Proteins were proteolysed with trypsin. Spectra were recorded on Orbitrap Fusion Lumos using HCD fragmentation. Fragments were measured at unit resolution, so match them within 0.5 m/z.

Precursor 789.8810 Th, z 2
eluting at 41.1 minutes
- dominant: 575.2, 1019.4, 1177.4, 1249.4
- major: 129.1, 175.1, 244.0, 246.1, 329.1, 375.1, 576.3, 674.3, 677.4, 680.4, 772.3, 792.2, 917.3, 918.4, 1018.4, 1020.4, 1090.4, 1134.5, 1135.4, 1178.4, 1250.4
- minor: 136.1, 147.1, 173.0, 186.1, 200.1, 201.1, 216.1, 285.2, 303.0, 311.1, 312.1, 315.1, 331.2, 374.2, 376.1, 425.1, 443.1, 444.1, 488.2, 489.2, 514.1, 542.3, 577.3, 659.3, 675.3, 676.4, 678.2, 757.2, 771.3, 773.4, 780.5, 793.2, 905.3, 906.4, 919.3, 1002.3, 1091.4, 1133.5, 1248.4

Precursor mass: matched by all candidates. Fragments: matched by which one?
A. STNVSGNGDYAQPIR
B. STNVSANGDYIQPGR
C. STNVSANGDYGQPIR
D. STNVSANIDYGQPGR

It's D: STNVSANIDYGQPGR. b and y ions that find a matching peak: 6 for A, 11 for B, 9 for C and 13 for D.

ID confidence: confident, 99%
Interpreted peaks: {"136.1": "immonium Y", "175.1": "y1", "285.2": "b3-H2O", "303.0": "b3", "311.1": "y3-H2O", "312.1": "y3-NH3", "329.1": "y3", "374.2": "a4", "489.2": "b5", "514.1": "y5", "542.3": "b6-H2O", "659.3": "y6-H2O", "674.3": "b7", "677.4": "y6", "678.2": "y6 13C", "792.2": "y7", "793.2": "y7 13C", "905.3": "y8", "1002.3": "y9-NH3", "1019.4": "y9", "1020.4": "y9 13C", "1090.4": "y10", "1091.4": "y10 13C", "1177.4": "y11", "1178.4": "y11 13C"}